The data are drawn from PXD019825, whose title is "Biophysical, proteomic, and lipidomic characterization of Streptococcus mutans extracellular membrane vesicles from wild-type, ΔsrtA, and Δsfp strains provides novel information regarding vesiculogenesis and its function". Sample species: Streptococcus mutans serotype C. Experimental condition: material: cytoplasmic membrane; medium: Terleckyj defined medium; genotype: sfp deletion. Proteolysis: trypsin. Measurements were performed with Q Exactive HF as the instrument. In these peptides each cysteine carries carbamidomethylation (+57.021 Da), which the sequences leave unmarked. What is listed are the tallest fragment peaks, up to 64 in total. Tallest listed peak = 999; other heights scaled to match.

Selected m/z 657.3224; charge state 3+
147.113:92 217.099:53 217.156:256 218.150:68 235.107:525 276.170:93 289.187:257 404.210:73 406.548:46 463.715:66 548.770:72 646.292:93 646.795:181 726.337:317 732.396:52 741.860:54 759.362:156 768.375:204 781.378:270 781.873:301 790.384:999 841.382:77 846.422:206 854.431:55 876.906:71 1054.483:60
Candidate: DFKPDTVIAVGGGSALDAAK plus a calcium ion in place of two protons (+37.947 Da), site not determined
Estimated confidence: about even
Could also be: -
Observed mass: 1968.945 Da
Explained peaks: 790.384 = y17^2; 235.107 = a2; 781.873 = y17-17^2; 781.378 = y17-18^2; 289.187 = y3; 846.422 = y10; 276.170 = FK internal; 147.113 = y1; 841.382 = b17^2; 404.210 = y4; 876.906 = b18^2; 218.150 = y2; 854.431 = y18^2; 741.860 = y16^2; 732.396 = y8